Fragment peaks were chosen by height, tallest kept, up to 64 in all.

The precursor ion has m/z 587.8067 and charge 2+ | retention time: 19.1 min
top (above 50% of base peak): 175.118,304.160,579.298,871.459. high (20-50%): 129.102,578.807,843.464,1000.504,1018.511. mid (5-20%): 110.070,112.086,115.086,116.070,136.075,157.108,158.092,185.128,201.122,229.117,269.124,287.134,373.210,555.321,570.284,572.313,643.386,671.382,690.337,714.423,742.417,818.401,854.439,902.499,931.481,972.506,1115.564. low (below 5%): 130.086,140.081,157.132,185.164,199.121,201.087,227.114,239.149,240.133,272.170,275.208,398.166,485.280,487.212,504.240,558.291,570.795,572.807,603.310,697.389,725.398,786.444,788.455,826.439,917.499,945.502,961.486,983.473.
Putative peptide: RSLQSVAEER (prob. 90%)
Chemical formula: C47H83N17O18 | Calculated mass: 1173.6102 Da | Mass error: -9.7 ppm | Explained intensity: 75% | Cleavages seen: 9 of 9 | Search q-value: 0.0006 | Measured neutral mass: 1173.599 Da | Cleavage: one end was not made by the enzyme
Explained peaks: 175.118: y(1) +R, 304.160: y(2) +E, 504.240: y(4) +AE, 603.310: y(5) +V, 690.337: y(6) +S, 818.401: y(7) +Q, 931.481: y(8) +L, 1018.511: y(9) +S, 485.280: b(4), 572.313: b(5) +S, 671.382: b(6) +V, 742.417: b(7) +A, 871.459: b(8) +E, 1000.504: b(9) +E, 157.108: y(1)-H2O, 158.092: y(1)-NH3, 287.134: y(2)-NH3, 487.212: y(4)-NH3, 227.114: b(2)-NH3, 725.398: b(7)-NH3, 854.439: b(8)-NH3, 983.473: b(9)-NH3, 643.386: a(6), 714.423: a(7), 843.464: a(8), 972.506: a(9), 578.807: precursor-H2O²⁺, 579.298: precursor-NH3²⁺, 201.087: int AE, 201.122: int SL, 112.086: R-NH3 immonium

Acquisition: The biological material was derived from Homo sapiens. The sample: strain: A549; material: cell lysate immunoprecipitate; genotype: FGFR3 overexpression; extract: anti-FLAG immunoprecipitation. Proteins were proteolysed with trypsin. MS2 spectra: HCD, acquired on Orbitrap Exploris 480.